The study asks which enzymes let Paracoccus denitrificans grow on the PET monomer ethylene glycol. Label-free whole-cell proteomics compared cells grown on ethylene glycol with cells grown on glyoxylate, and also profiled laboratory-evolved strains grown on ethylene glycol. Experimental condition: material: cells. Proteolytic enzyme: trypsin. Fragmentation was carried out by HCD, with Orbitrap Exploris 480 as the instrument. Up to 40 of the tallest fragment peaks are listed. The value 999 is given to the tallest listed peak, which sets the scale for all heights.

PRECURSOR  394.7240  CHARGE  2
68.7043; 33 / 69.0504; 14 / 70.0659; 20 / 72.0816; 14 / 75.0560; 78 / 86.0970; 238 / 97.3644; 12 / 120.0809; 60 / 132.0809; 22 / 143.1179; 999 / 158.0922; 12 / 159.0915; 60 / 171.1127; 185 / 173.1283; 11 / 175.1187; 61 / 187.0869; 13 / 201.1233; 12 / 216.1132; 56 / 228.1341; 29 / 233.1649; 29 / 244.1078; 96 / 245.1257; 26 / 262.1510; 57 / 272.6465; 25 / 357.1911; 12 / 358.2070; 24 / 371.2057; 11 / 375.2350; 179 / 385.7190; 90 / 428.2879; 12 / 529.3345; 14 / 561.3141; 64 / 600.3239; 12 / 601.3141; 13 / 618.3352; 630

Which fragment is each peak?
175.1187 y1 +R; 262.1510 y2 +S; 375.2350 y3 +L; 561.3141 y4 +W; 618.3352 y5 +G; 171.1127 b2 +GI; 228.1341 b3 +G; 158.0922 y1-NH3; 245.1257 y2-NH3; 358.2070 y3-NH3; 272.6465 y4-NH3^2; 600.3239 y5-H2O; 601.3141 y5-NH3; 143.1179 a2; 385.7190 parent-H2O^2; 173.1283 int LS-CO; 201.1233 int LS; 216.1132 int GW-CO; 244.1078 int GW; 357.1911 int IGW; 86.0970 Imm-L/I; 159.0915 Imm-W

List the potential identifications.
GIGWLSR
Assignment confidence: 99%

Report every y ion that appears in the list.
y1, y2, y3, y4 and y5.